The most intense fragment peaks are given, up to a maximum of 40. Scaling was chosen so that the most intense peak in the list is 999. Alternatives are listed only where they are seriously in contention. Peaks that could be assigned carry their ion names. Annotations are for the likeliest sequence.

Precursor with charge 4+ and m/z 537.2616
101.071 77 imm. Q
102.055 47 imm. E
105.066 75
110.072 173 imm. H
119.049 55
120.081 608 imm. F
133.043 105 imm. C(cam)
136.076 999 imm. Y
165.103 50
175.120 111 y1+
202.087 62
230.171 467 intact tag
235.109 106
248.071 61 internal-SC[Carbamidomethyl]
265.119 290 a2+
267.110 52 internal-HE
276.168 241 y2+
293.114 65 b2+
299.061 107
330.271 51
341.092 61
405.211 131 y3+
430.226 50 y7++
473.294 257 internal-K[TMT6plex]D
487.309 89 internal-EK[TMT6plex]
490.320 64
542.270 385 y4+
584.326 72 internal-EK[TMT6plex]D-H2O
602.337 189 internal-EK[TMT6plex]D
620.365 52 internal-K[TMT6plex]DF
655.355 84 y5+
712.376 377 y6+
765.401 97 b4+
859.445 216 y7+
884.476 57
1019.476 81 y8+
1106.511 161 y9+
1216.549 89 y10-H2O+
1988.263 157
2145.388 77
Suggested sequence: YEK[TMT6plex]DFQSC[Carbamidomethyl]FGLHETR
Conf.: 99%
Formula: C92[13C]4H141N24[15N]O29S
Calculated mass: 2145.0152 Da
Precursor error: +1.0 ppm
Protein match: SIN3-HDAC complex-associated factor (SINHCAF, Q9NP50)
Observed mass: 2145.017 Da
Residues the ladder does not order: Y1-E2, K3-D4, F5-Q6

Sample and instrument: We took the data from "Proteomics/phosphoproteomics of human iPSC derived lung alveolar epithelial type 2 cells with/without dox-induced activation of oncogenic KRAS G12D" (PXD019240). The biological source of the sample is Homo sapiens. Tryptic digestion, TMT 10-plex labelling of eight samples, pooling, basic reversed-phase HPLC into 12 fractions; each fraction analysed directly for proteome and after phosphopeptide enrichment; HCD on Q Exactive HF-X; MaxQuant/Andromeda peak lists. Experimental condition: strain: iPSC line with NKX2-1 GFP and SFTPC tdTomato reporters; material: iPSC-derived alveolar epithelial type 2 cells; genotype: doxycycline-inducible KRAS G12D in AAVS1; extract: whole proteome; tmt mix: doxycycline vs vehicle. Proteins were subjected to digestion with trypsin. For these measurements the instrument was Q Exactive HF-X. Fragments with a clear isotope pattern were recalculated as singly charged ions.